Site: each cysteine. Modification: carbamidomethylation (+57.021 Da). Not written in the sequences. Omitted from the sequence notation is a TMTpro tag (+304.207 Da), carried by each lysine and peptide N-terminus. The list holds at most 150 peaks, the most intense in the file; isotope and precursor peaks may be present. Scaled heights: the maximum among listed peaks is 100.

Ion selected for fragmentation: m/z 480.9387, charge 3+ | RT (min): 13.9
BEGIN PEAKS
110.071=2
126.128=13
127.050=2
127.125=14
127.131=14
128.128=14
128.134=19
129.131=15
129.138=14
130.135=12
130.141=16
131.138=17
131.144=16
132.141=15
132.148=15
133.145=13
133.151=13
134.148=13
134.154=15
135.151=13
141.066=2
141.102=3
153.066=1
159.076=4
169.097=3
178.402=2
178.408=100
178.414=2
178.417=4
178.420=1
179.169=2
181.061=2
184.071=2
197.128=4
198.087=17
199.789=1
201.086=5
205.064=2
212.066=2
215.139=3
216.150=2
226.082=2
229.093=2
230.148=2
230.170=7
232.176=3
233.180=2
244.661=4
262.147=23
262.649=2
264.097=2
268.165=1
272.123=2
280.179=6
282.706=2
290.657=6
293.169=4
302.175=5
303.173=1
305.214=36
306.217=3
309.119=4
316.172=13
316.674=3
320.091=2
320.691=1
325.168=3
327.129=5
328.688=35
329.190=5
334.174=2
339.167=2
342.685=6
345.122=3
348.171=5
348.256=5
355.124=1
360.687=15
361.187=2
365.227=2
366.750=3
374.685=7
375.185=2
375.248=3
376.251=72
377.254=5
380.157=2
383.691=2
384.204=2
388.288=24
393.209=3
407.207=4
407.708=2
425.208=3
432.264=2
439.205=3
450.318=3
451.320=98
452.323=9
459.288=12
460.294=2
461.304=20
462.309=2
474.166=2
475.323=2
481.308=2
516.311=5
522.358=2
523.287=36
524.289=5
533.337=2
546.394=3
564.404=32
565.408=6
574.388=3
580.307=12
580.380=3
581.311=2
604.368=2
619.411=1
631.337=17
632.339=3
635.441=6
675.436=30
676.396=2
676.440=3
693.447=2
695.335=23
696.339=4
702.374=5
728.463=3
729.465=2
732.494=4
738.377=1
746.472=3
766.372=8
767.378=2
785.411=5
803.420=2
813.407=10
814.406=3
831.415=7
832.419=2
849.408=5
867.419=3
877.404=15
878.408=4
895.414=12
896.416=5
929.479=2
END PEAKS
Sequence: AM[+15.9949]GDAE[-18.0106]IK
P(correct): 90%
Alternatives: none
Modifications: oxidation on M2 and dehydration on E6
Molecular formula: C50[13C]14H107N11[15N]4O19S
Calculated monoisotopic mass: 1439.7939 Da
Error: +0.2 ppm
Intensity explained: 60%
From protein: Coatomer subunit beta' (COPB2, P35606)
Location: 329-336
Order taken from the database: none
Fragment ions: y1 451.320 | b1 376.251 | b2 523.287 | intact tag 305.214 | y2 564.404 | y3 675.436 | b4 695.335 | reporter ion 128.134 | b4-CH4SO 631.337 | reporter ion 131.138 | reporter ion 131.144 | reporter ion 130.141 | reporter ion 129.131 | b6 877.404 | reporter ion 132.148 | reporter ion 134.154 | reporter ion 132.141 | reporter ion 127.131 | reporter ion 128.128 | reporter ion 129.138 | reporter ion 127.125 | reporter ion 135.151 | reporter ion 133.151 | reporter ion 126.128 | reporter ion 133.145 | reporter ion 134.148 | b3 580.307 | reporter ion 130.135 | b2-CH4SO 459.288 | b6-CH4SO 813.407 | y1 isotope 452.323 | b5 766.372 | y2 isotope 565.408 | a6 849.408 | a1 348.256 | b3-CH4SO 516.311 | b5-CH4SO 702.374 | b2 isotope 524.289 | b1 isotope 377.254 | b4 isotope 696.339 | b6 isotope 878.408 | y4 746.472 | b4-CH4SO isotope 632.339 | b6-CH4SO isotope 814.406 | y2-H2O 546.394 | intact tag isotope 306.217 | y3 isotope 676.440 | y4-H2O 728.463 | int(M[+15.9949]GD) 320.091 | b5 isotope 767.378 | y4-NH3 2+ 365.227 | y2 2+ 282.706 | b3 isotope 581.311 | y4-H2O isotope 729.465 | b2-CH4SO isotope 460.294 | int(GDAE[-18.0106]) 355.124 | a5 738.377

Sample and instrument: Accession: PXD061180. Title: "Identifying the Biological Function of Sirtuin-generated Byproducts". The biological source of the sample is Homo sapiens. Digest: trypsin. Fragmentation: HCD; instrument: Orbitrap Fusion Lumos.